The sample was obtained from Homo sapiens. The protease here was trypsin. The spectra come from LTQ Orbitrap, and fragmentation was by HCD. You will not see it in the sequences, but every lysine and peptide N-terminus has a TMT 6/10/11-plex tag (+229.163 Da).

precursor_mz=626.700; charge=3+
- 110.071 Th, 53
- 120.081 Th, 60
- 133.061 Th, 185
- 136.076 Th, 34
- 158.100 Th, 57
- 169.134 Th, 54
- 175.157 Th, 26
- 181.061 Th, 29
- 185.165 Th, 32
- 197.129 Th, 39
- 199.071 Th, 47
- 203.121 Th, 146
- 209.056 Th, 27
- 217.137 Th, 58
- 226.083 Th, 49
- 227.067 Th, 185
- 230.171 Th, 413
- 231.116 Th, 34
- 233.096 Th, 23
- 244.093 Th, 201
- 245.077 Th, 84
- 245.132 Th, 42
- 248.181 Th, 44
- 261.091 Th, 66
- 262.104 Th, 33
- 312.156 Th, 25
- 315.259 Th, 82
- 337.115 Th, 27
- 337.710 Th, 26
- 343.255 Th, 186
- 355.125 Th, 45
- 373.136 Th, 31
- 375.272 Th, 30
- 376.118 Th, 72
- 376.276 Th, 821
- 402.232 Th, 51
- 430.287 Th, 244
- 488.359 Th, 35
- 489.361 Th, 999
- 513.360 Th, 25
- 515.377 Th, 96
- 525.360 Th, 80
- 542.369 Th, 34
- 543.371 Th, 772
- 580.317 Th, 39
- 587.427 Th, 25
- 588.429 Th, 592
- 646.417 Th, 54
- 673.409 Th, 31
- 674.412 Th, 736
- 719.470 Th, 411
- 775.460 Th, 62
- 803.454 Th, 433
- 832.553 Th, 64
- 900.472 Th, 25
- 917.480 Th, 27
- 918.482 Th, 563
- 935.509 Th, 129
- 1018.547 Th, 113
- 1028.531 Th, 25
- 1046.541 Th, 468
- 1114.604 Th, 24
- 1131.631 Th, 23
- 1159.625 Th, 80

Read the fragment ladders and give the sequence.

In neutral form, the 3+ precursor at m/z 626.700 has a mass of 1877.078 Da.

y-ion series, C-terminus onward, starting at 19.018 (water plus a proton):
y1 376.276: +357.258 = K(+229.16)
y2 489.361: +113.085 = L/I
y3 588.429: +99.068 = V
y4 719.470: +131.041 = M
y5 832.553: +113.083 = L/I
Gap from the last y ion to MH+: 1045.53 = a gap (residues unknown)

b ladder as read from the N-terminus, with a proton (1.007) as the base:
b1 343.255: +342.248 = L/I with the terminal +229.16
b2 430.287: +87.032 = S
b3 543.371: +113.084 = L/I
b4 674.412: +131.041 = M
b5 803.454: +129.042 = E
b6 918.482: +115.028 = D
b7 1046.541: +128.059 = Q
b8 1159.625: +113.084 = L/I

Result: ISLMEDQLMVLK, 1877.077 Da (calculated). Caveat: nothing in these steps tells L from I.

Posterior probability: 99%
Fragment annotation:
* 489.36 = y2
* 376.28 = y1
* 543.37 = b3
* 674.41 = b4
* 588.43 = y3
* 918.48 = b6
* 1046.54 = b7
* 803.45 = b5
* 230.17 = cleaved tag
* 719.47 = y4
* 430.29 = b2
* 244.09 = int(DQ)
* 343.26 = b1
* 227.07 = int(ED-H2O)
* 203.12 = int(MV-CO)
* 1018.55 = a7
* 515.38 = a3
* 245.08 = int(ED)
* 315.26 = a1
* 1159.63 = b8
* 525.36 = b3-H2O
* 376.12 = int(MED)
* 261.09 = int(ME)
* 832.55 = y5
* 775.46 = a5
* 217.14 = int(LM-CO)
* 646.42 = a4
* 355.13 = int(EDQ-H2O)
* 245.13 = int(LM)
* 231.12 = int(MV)
* 373.14 = int(EDQ)
* 1028.53 = b7-H2O
* 900.47 = b6-H2O
* 1131.63 = a8
* 233.10 = int(ME-CO)